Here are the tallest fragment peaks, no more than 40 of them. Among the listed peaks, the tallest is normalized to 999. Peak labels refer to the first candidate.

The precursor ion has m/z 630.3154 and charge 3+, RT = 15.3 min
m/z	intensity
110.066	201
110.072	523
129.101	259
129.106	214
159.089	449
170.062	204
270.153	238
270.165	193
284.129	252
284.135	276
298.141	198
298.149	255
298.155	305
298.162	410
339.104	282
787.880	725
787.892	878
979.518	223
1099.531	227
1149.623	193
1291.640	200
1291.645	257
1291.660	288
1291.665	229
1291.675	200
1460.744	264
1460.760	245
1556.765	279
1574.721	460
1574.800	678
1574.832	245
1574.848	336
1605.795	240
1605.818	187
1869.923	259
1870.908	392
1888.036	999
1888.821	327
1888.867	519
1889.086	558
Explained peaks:
mz,ion
284.135,y2 +HQ
1099.531,y10
1460.744,y13 +FVD
1574.721,y14 +N
787.880,y14++
1605.795,b14
1556.765,y14-H2O
298.155,b2-NH3
110.072,Imm-H
159.089,Imm-W
Peptide matches:
#1 WKNFVDTVRDTTAAHQ	good
Monoisotopic mass: 1887.9228 Da | Precursor mass error: +0.9 ppm | Explained intensity: 27% | From protein: Solute carrier family 12 member 7 (SLC12A7, Q9Y666) | Position in protein: 808-823 | Neutral mass: 1887.924 Da | Order taken from the database: W1-K2, F4-D6, T7-A14, H15-Q16

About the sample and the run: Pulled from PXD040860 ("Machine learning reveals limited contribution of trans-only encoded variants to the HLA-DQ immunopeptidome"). The analysed material came from Homo sapiens. Sample conditions: run type: fraction series; strain: IHW09060; material: HLA-homozygous B lymphoblastoid cells; medium: RPMI with 15% fetal bovine serum and sodium pyruvate; extract: HLA-DQ-bound peptides (SPVL3 antibody affinity eluate); fraction: RP-HPLC fraction 20. No enzymatic digestion preceded the measurement of these peptides. Spectra from TripleTOF 5600.